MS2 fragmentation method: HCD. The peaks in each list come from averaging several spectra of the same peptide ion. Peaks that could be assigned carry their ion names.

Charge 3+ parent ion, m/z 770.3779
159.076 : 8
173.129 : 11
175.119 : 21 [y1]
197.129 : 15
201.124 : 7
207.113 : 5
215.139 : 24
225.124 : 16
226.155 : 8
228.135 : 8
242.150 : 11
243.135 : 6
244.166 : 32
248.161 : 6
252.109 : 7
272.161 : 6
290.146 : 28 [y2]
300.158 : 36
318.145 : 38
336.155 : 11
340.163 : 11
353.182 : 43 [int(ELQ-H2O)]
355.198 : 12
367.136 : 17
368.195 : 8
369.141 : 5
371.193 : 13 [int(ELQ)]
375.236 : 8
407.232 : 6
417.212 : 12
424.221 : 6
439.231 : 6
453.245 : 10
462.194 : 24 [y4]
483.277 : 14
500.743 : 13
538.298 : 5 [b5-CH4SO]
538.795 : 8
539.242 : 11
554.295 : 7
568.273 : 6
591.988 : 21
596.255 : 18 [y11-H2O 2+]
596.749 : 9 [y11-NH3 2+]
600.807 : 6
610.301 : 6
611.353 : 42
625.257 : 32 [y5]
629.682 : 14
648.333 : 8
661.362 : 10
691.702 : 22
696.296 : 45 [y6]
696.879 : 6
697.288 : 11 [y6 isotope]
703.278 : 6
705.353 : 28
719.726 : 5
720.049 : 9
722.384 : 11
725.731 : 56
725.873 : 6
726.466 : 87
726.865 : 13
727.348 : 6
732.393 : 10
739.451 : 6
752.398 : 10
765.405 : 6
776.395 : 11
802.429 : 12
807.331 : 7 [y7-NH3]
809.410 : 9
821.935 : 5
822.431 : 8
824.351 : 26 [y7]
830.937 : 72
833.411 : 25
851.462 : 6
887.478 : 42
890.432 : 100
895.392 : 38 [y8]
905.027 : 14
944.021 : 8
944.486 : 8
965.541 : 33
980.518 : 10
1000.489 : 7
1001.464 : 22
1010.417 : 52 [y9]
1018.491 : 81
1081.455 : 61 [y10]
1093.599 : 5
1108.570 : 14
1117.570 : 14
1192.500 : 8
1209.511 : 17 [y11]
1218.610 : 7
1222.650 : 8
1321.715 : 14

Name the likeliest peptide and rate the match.
M(ox)NNLLKKELQADAQAYGDDR
Reliability: 0.99
Competing matches: none in contention

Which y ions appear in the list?
y1, y2, y4, y5, y6, y7, y8, y9, y10 and y11.

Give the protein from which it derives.
DNA topoisomerase 4 subunit A (parC, P0AFI2), residues 457 to 476.

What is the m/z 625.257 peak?
The peak at m/z 625.257 belongs to y5, i.e. the last 5 residues (YGDDR), charge 1+.